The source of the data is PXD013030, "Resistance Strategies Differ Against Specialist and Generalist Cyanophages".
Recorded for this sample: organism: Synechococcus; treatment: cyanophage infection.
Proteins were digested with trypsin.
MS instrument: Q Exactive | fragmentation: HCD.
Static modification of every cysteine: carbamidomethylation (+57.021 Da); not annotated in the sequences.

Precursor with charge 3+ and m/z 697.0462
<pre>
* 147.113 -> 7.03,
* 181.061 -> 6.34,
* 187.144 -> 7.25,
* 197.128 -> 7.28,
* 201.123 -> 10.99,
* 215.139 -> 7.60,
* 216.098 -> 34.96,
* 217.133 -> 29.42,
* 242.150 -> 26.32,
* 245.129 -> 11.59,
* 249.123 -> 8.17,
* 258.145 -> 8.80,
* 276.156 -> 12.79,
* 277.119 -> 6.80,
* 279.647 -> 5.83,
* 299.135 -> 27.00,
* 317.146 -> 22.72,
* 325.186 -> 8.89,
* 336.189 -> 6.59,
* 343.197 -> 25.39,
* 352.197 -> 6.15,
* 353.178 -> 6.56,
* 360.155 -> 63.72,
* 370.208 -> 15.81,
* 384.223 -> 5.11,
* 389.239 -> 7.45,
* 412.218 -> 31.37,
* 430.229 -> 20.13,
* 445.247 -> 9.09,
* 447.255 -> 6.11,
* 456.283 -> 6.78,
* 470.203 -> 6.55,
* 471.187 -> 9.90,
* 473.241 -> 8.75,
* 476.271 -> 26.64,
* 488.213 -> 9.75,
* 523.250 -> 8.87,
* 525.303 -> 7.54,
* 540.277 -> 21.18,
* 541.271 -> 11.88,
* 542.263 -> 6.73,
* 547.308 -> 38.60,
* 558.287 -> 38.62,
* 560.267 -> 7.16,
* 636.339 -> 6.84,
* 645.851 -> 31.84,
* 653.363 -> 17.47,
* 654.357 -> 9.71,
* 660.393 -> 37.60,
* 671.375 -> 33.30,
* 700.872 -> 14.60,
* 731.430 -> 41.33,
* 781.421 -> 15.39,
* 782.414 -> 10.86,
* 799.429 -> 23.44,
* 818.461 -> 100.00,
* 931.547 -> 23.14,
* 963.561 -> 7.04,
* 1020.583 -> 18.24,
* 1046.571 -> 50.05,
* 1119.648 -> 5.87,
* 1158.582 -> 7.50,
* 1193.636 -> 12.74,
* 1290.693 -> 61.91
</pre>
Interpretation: SQTIQIQPFDISALASIEK
ID confidence: almost certain
Bond coverage: 17 of 18
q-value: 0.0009
Measured neutral mass: 2088.117 Da
Termini: one end was not made by the enzyme
Interpreted peaks:
y1	147.11
int(TI-28)	187.14
int(TI-18)	197.13
int(IS)	201.12
int(TI)	215.14
b2	216.10
int(PF-28)	217.13
int(IQ)	242.15
int(PF)	245.13
y2-18	258.15
y2	276.16
b3-18	299.14
b3	317.15
int(QTI-18)	325.19
int(QTI)	343.20
int(PFD)	360.16
int(QIQ)	370.21
y3	389.24
b4-18	412.22
b4	430.23
int(TIQI)	456.28
int(PFDI)	473.24
y4	476.27
int(QPFD)	488.21
b5-18	540.28
y5	547.31
b5	558.29
int(PFDIS)	560.27
y12^2	645.85
b6-18	653.36
y6	660.39
b6	671.38
y13-18^2	700.87
y7	731.43
b7-18	781.42
b7	799.43
y8	818.46
y9	931.55
y10	1046.57
b10	1158.58
y11	1193.64
y12	1290.69